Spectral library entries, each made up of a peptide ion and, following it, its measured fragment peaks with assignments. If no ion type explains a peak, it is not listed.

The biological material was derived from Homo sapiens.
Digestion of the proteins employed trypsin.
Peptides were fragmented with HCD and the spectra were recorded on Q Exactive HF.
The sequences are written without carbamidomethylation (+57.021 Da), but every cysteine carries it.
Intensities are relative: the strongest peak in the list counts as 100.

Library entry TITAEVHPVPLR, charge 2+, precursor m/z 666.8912
102.056 (58.99) <Imm-E>, 110.072 (100.00) <Imm-H>, 158.093 (13.49) <y1-NH3>, 175.120 (98.23) <y1>, 187.145 (89.87) <a2>, 197.130 (15.60) <b2-H2O>, 215.141 (49.84) <b2>, 385.265 (21.41) <y3>, 498.257 (13.75) <b5-H2O>, 516.259 (13.88) <b5>,
559.825 (29.42) <y10++>, 581.384 (96.52) <y5>, 718.446 (56.43) <y6>, 817.510 (28.28) <y7>, 849.440 (14.82) <b8>, 946.537 (19.55) <y8>, 1118.634 (42.69) <y10>
Estimated probability: 99%